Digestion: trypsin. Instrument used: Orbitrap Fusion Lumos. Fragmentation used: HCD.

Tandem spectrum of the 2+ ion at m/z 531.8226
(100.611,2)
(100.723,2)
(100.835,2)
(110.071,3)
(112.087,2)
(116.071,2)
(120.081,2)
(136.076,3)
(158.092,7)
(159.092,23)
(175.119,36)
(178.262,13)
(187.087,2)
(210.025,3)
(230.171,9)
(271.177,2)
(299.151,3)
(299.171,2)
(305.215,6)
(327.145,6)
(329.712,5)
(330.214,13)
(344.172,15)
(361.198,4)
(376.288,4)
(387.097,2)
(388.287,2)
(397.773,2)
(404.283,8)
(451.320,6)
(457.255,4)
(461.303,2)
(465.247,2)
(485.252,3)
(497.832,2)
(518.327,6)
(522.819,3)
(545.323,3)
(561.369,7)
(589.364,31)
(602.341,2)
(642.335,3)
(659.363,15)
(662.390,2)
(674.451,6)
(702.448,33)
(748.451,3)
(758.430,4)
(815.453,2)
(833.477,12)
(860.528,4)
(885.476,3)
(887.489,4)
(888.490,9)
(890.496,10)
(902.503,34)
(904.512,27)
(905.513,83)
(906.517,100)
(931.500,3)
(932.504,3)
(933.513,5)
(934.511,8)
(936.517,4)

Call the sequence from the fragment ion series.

The precursor at m/z 531.8226 with charge 2+ has a neutral mass of 1061.631 Da.

From the C-terminus, the y series, with water plus one proton (19.018) as its origin:
y1 175.119: +156.101 = R
y2 361.198: +186.079 = W
y4 545.323: +184.125 = a gap, perhaps A + L/I
y5 602.341: +57.018 = G
y6 659.363: +57.022 = G
The gap from the last y ion to the whole peptide (MH+) is 403.27, which corresponds to V with the terminal +304.21

b ladder (N-terminus first), start = proton (1.007):
b1 404.283: +403.276 = V with the terminal +304.21
b2 461.303: +57.020 = G
b3 518.327: +57.024 = G
b4 589.364: +71.037 = A
b5 702.448: +113.084 = L/I
Last b -> MH+ - H2O (whole peptide): 342.18 = a gap, perhaps R + W

The peptide comes out as [+304.2071]-VGGALWR, calculated mass 1061.631 Da. These steps cannot tell L from I.

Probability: 99%
Explained peaks: 175.119 -> y1 +R, 361.198 -> y2 +W, 545.323 -> y4 +AL, 602.341 -> y5 +G, 659.363 -> y6 +G, 404.283 -> b1 +[+304.2071]-V, 461.303 -> b2 +G, 518.327 -> b3 +G, 589.364 -> b4 +A, 702.448 -> b5 +L, 158.092 -> y1-NH3, 344.172 -> y2-NH3, 457.255 -> y3-NH3, 642.335 -> y6-NH3, 376.288 -> a1, 561.369 -> a4, 674.451 -> a5, 522.819 -> precursor-H2O 2+, 299.171 -> internal GGAL, 112.087 -> R-NH3 immonium, 159.092 -> W immonium, 305.215 -> whole tag